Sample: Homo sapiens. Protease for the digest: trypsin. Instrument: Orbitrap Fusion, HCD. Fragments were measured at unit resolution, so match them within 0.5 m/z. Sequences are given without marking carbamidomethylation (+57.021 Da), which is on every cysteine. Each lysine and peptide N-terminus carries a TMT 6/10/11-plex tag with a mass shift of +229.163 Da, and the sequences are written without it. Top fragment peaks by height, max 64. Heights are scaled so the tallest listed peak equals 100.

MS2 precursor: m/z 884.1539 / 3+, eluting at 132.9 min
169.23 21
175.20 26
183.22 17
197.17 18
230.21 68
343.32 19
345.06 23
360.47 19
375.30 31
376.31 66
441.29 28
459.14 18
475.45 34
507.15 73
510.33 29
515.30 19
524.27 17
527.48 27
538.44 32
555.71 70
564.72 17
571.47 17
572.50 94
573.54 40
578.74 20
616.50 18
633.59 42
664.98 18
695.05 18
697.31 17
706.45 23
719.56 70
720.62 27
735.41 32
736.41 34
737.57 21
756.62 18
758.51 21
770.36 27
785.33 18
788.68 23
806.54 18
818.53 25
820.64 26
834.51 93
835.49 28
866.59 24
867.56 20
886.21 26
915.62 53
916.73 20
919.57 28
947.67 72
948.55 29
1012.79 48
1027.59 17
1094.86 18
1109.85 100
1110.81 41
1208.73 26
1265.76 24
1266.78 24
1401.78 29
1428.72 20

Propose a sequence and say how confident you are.
1. SSCGNVLFNGYLPPPVFPVK (near certain)

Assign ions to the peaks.
y4^2+ 360.47; y1 or a2 376.31; y2 475.45; y7^2+ 507.15; y8^2+ 555.71; y3 572.50; y3 13C 573.54; b10^2+ 633.59; y4 719.56; y4 13C 720.62; b5 735.41; a6 806.54; y5 818.53; b6 834.51; b6 13C 835.49; y6 915.62; y6 13C 916.73; a7 919.57; b7 947.67; b7 13C 948.55; y7 1012.79; y8 1109.85; y8 13C 1110.81; b9 1208.73; b10 1265.76; b11 1428.72

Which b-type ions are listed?
b5, b6, b7, b9, b10 and b11.

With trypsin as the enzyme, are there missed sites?
No site was missed.

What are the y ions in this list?
y2, y3, y4, y5, y6, y7 and y8.

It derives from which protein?
SH3KBP1-binding protein 1 (SHKBP1, Q8TBC3), residues 119 to 138.